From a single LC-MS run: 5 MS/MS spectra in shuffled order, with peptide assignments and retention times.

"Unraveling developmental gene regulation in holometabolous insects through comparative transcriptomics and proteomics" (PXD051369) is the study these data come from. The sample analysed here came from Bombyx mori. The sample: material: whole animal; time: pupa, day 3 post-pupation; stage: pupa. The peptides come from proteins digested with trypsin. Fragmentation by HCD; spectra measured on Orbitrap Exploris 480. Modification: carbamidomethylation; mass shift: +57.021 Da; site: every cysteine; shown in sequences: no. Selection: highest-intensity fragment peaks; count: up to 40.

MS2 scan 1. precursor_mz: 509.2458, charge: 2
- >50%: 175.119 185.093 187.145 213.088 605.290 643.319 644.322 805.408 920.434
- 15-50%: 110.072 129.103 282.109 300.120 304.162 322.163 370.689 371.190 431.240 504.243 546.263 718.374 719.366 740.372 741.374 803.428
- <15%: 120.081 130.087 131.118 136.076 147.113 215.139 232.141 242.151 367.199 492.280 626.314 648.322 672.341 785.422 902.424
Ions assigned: 175.119 is y(1), 185.093 is a(2), 187.145 is int LT-CO, 213.088 is b(2), 215.139 is int LT, 282.109 is b(3)-H2O, 300.120 is b(3), 304.162 is y(2), 504.243 is y(4), 605.290 is y(5), 718.374 is y(6), 805.408 is y(7), 902.424 is y(8)-H2O, 920.434 is y(8)
Candidates:
#1 PDSLTAEER, almost certain
Retention time: 32.4 min

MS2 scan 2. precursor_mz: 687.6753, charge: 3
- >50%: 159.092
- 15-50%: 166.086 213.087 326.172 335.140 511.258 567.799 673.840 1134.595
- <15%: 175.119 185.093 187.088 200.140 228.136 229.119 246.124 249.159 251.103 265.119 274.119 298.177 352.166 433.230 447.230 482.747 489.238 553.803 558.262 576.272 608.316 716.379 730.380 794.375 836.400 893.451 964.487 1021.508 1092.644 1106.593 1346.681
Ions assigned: 159.092 is imm(W), 166.086 is y(1), 185.093 is int PD-CO, 200.140 is b(2), 213.087 is int PD, 228.136 is int AVG, 229.119 is int EV, 246.124 is int SW-CO, 251.103 is int YS, 274.119 is int SW, 326.172 is int LPD, 352.166 is y(2), 447.230 is b(9)²⁺, 482.747 is b(10)²⁺, 489.238 is int PDIY, 511.258 is b(11)²⁺, 567.799 is b(12)²⁺, 608.316 is b(6), 673.840 is b(14)²⁺, 730.380 is b(15)²⁺, 794.375 is b(8), 893.451 is b(9), 964.487 is b(10), 1021.508 is b(11), 1106.593 is a(12), 1134.595 is b(12), 1346.681 is b(14)
Candidates:
#1 KAVGHDGEVAGLPDIYSWF, almost certain
Retention time: 111.7 min

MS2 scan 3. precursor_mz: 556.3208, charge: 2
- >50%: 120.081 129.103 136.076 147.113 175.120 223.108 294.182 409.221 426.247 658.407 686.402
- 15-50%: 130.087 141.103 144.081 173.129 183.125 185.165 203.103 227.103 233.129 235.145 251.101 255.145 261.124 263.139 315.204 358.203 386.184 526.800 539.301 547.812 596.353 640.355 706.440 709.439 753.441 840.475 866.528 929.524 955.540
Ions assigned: 136.076 is imm(Y), 175.120 is y(1), 183.125 is b(1), 255.145 is y(2)-NH3, 386.184 is b(3)-NH3, 409.221 is y(4)-NH3, 426.247 is y(4), 547.812 is prec-NH3²⁺, 596.353 is y(6), 658.407 is a(6), 686.402 is b(6), 709.439 is y(7), 840.475 is b(8), 929.524 is y(9)
Candidates:
#1 (+26.02)-RGYLGIPGPR, highly likely
Retention time: 67.4 min

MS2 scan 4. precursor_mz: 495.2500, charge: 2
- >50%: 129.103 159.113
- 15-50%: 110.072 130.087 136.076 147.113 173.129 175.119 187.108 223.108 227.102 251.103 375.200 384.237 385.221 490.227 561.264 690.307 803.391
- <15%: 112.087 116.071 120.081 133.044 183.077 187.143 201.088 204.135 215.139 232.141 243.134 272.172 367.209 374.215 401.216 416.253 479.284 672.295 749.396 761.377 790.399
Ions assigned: 129.103 is y(1)-H2O, 130.087 is y(1)-NH3, 147.113 is y(1), 159.113 is a(2), 187.108 is b(2), 375.200 is y(4), 490.227 is y(5), 561.264 is y(6), 672.295 is y(7)-H2O, 690.307 is y(7), 803.391 is y(8)
Candidates:
#1 SVLEAN(+0.98)GGNK, almost certain
Retention time: 31.5 min

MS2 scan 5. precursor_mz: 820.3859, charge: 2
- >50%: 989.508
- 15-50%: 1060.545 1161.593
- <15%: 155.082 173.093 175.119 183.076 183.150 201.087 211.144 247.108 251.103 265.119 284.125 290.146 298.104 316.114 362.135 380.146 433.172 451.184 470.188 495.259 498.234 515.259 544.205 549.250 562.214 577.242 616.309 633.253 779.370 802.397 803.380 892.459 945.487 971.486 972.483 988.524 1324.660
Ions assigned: 173.093 is a(2), 175.119 is y(1), 183.076 is b(2)-H2O, 183.150 is int PI-CO, 201.087 is b(2), 211.144 is int PI, 247.108 is int YT-H2O, 265.119 is int YT, 290.146 is y(2), 298.104 is b(3)-H2O, 316.114 is b(3), 362.135 is int DYT-H2O, 380.146 is int DYT, 451.184 is int ADYT, 495.259 is y(8)²⁺, 498.234 is y(4)-NH3, 515.259 is y(4), 562.214 is b(5)-H2O, 616.309 is y(5), 633.253 is b(6)-H2O, 779.370 is y(6), 892.459 is y(7), 972.483 is y(8)-NH3, 989.508 is y(8), 1060.545 is y(9), 1161.593 is y(10), 1324.660 is y(11)
Candidates:
#1 EADYTAPIYTPQN(+0.98)R, almost certain
Retention time: 66.3 min